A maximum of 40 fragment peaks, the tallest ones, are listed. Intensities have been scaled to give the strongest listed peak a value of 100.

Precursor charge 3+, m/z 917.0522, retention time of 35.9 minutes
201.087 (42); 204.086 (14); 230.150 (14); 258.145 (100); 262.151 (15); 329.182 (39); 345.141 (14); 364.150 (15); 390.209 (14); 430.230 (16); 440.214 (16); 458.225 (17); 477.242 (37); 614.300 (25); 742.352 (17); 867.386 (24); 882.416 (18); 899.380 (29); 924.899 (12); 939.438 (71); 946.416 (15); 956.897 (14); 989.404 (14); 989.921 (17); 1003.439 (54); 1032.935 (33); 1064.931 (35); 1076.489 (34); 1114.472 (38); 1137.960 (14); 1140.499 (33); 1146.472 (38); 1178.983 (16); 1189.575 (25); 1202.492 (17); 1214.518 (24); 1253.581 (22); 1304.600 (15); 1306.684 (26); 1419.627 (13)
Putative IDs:
* SGIAEYSEDNAEDDLHGGM[+15.9949]QHSQSR	99%
Formula: C109H165N35O47S
Calculated mass: 2748.1318 Da
Precursor mass error: +1.1 ppm
Bonds covered: 15 of 24
Species: Dreissena polymorpha
Neutral mass: 2748.135 Da
Identified fragments:
mz,ion
262.15,y2
390.21,y3
477.24,y4
614.30,y5
742.35,y6
946.42,y8
1003.44,y9
1140.50,y10
1253.58,y11
899.38,y16(2+)
956.90,y17(2+)
1064.93,y19(2+)
1146.47,y20(2+)
258.15,b3
329.18,b4
458.23,b5
882.42,y8-CH4SO
939.44,y9-CH4SO
1189.58,y11-CH4SO
1419.63,y13-CH4SO
867.39,y16-CH4SO(2+)
924.90,y17-CH4SO(2+)
1032.94,y19-CH4SO(2+)
1114.47,y20-CH4SO(2+)
1137.96,y20-NH3(2+)
440.21,b5-H2O
230.15,a3
430.23,a5
201.09,int AE
364.15,int AEY

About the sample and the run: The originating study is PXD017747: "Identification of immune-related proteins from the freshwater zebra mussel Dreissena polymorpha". Taxonomy: Dreissena polymorpha. The sample was digested using trypsin. Measured on Q Exactive HF.